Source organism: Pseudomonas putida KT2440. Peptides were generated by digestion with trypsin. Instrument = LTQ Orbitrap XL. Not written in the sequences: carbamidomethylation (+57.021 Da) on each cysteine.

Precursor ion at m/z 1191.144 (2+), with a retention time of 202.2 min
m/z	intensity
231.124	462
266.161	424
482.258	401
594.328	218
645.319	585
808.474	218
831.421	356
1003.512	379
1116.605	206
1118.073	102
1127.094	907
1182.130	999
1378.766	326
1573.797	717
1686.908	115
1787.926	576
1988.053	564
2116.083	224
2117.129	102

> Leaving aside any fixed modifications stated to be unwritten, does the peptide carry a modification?
The answer is no.

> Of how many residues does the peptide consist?
A total of 21 residues.

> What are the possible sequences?
  KHQSLTLTENLLTASVYSFTK	0.98

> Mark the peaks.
[(266.161, "b2"), (482.258, "y4"), (594.328, "b5"), (645.319, "y5"), (808.474, "b7"), (831.421, "y7"), (1003.512, "y9"), (1116.605, "y10"), (1118.073, "b20^2+"), (1127.094, "y20^2+"), (1182.130, "p-H2O^2+"), (1378.766, "b12"), (1573.797, "y14"), (1686.908, "y15"), (1787.926, "y16"), (1988.053, "y18"), (2116.083, "y19"), (2117.129, "b19-NH3")]

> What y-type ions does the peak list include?
y4, y5, y7, y9, y10, y14, y15, y16, y18, y19 and y20.